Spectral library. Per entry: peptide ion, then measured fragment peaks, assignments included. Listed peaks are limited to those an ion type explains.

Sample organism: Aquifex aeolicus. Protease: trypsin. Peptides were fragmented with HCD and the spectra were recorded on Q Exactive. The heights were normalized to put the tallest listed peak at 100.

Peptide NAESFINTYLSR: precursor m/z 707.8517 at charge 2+
158.092 <42> a2
169.061 <13> b2-NH3
173.091 <2> int. AE-CO
175.119 <8> y1
186.087 <52> b2
187.088 <3> b2 13C
199.071 <4> int. ES-H2O
201.087 <5> int. AE
201.123 <6> int. LS
207.112 <2> int. SF-CO
216.096 <2> int. NT
217.081 <3> int. ES
228.132 <2> int. IN
235.107 <2> int. SF
262.151 <11> y2
297.119 <4> b3-H2O
298.103 <11> b3-NH3
315.130 <32> b3
346.140 <4> int. ESF-H2O
364.149 <2> int. ESF
375.236 <10> y3
384.151 <10> b4-H2O
385.134 <5> b4-NH3
402.163 <7> b4
531.218 <7> b5-H2O
532.207 <2> b5-NH3
538.298 <12> y4
549.232 <2> b5
639.347 <17> y5
735.377 <4> y6-H2O
736.364 <9> y6-NH3
753.388 <71> y6
848.467 <3> y7-H2O
849.453 <6> y7-NH3
866.472 <65> y7
996.514 <3> y8-NH3
1013.540 <45> y8
1082.564 <4> y9-H2O
1083.554 <5> y9-NH3
1100.572 <100> y9
1211.608 <6> y10-H2O
1229.616 <49> y10
1300.649 <2> y11
Match confidence: very high

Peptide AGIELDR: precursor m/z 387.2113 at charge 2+
158.092 <3> y1-NH3
171.113 <6> int. GI
175.119 <36> y1
214.155 <1> a3
215.139 <8> int. IE-CO
242.151 <4> b3
243.134 <5> int. IE
273.120 <4> y2-NH3
290.146 <8> y2
300.155 <2> int. GIE
323.182 <5> y5²⁺
403.230 <38> y3
514.262 <13> y4-H2O
532.273 <100> y4
645.357 <15> y5
684.367 <2> y6-H2O
702.378 <34> y6
Match confidence: very high